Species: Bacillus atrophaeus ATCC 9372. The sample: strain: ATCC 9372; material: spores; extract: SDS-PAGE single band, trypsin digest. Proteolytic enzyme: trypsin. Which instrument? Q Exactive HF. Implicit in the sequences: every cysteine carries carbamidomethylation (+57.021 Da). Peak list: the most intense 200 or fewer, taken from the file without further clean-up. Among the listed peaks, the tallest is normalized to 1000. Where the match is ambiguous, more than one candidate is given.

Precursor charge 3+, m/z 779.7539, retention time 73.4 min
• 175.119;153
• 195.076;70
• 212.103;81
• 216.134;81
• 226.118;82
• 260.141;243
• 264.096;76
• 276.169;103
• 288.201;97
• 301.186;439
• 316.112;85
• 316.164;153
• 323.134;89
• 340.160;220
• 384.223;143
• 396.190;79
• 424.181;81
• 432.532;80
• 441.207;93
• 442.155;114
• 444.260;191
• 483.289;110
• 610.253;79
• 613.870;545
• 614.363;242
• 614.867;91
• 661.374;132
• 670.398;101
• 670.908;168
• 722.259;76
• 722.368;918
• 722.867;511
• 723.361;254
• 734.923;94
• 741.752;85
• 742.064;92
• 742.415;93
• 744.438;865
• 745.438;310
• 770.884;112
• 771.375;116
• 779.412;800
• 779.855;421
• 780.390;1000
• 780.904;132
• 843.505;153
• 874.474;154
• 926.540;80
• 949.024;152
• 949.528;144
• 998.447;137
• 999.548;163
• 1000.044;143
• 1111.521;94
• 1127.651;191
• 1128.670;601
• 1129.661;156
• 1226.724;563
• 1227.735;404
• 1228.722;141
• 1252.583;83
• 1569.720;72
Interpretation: NPQTGEEIEIPASKVPAFKPGK - probable
Modified residues: none | Monoisotopic mass: 2336.2376 Da | Precursor mass error: +1.0 ppm | Intensity explained: 44% | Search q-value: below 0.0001 | From protein: Non-specific DNA-binding protein HBsu signal recognition particle-like (SRP) component (BATR1942_09265, A0ABM5LYH2) | Observed mass: 2336.240 Da | Order not fixed by the main ion series: N1-P2, G5-I8, P11-K14, P16-K19, P20-K22
Identified fragments: 744.438 -> y7+, 1226.724 -> y12+, 613.870 -> y12++, 301.186 -> y3+, 1227.735 -> y12+ 13C, 745.438 -> y7+ 13C, 340.160 -> b3+, 444.260 -> internal PAFK, 999.548 -> y19++, 316.164 -> internal PAF, 843.505 -> y8+, 949.024 -> y18++, 949.528 -> y18++ 13C, 384.223 -> internal PASK, 1000.044 -> y19++ 13C, 998.447 -> b9+, 483.289 -> internal PASKV, 276.169 -> internal FK, 670.398 -> y13++, 1111.521 -> b10+, 734.923 -> y14++, 441.207 -> b4+, 323.134 -> b3-NH3+, 316.112 -> internal GEE, 226.118 -> internal PQ, 216.134 -> internal SK, 212.103 -> b2+, 424.181 -> b4-NH3+, 610.253 -> b6-NH3+, 195.076 -> b2-NH3+